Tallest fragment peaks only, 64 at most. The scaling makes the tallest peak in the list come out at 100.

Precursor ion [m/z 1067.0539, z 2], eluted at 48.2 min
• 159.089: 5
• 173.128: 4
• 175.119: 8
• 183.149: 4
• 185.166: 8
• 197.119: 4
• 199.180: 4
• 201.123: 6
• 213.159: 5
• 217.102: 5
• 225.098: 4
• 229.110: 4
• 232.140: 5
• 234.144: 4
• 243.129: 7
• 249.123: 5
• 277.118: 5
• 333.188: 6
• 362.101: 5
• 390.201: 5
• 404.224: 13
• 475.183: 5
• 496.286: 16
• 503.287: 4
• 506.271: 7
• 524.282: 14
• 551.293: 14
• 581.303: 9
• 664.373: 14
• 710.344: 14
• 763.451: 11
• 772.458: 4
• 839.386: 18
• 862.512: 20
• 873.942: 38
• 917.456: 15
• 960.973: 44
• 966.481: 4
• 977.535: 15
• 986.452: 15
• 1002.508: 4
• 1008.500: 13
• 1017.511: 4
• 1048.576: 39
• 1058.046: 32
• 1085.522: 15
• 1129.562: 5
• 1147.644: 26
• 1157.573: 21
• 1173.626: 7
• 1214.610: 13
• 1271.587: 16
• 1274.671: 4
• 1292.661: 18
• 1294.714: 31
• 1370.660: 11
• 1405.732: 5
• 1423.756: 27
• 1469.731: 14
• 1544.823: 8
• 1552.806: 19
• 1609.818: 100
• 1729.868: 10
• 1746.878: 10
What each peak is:
ion	m/z
y1	175.119
y2	232.140
y3	333.188
y4	404.224
y5	551.293
y6	664.373
y7	763.451
y8	862.512
y9	977.535
y10	1048.576
y11	1147.644
y12	1294.714
y13	1423.756
y14	1552.806
y15	1609.818
y16	1746.878
y16(2+)	873.942
y17(2+)	917.456
y18(2+)	960.973
y19(2+)	1017.511
b2	213.159
b5	524.282
b6	581.303
b7	710.344
b8	839.386
b9	986.452
b10	1085.522
b12	1271.587
b13	1370.660
b14	1469.731
b16	1729.868
y13-H2O	1405.732
b5-H2O	506.271
a2	185.166
a5	496.286
precursor-H2O(2+)	1058.046
int IS-CO	173.128
int IS	201.123
int SH	225.098
int EF-CO	249.123
int EF	277.118
Proposed peptide: VISSHGEEFVADVVLFATGR
Confidence: near certain
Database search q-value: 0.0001

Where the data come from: Origin (species): Arabidopsis thaliana. The sample: strain: PSB-D; material: cell suspension culture. Proteins were proteolysed with trypsin. Note that the instrument was Q Exactive.